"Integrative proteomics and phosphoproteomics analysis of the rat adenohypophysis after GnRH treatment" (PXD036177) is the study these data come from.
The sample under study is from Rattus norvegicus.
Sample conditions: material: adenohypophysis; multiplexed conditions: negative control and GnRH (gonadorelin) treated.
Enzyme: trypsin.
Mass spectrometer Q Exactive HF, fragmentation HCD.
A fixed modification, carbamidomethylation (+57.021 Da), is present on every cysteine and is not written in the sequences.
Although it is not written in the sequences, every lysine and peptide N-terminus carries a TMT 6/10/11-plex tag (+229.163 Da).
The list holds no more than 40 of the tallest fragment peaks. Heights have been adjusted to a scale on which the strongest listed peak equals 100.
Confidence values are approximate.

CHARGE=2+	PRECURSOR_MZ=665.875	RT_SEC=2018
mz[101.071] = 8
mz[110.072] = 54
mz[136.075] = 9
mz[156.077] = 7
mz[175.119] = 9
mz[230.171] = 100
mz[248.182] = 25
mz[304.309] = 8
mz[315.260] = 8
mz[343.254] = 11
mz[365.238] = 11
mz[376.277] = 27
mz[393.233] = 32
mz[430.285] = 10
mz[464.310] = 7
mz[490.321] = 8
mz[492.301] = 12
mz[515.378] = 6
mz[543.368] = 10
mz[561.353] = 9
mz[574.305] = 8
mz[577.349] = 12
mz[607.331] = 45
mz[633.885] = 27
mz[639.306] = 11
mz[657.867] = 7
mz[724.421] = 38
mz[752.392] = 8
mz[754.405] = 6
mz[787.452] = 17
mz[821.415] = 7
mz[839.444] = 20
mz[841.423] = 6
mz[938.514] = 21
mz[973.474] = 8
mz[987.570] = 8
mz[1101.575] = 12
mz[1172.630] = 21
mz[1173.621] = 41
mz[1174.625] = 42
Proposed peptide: YVDFSNK
ID confidence: almost certain, 99%
Lower-ranked matches: n/a
Elemental formula: C56[13C]8H97N11[15N]2O17
Bonds covered: 6 of 6
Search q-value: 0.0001
Neutral mass: 1329.735 Da
Identified fragments:
230.171	whole tag
607.331	b(3)
724.421	y(4)
393.233	b(1)
376.277	y(1)
938.514	y(6)
839.444	y(5)
577.349	y(3)
492.301	b(2)
365.238	a(1)
136.075	Imm-Y
490.321	y(2)
464.310	a(2)
754.405	b(4)
841.423	b(5)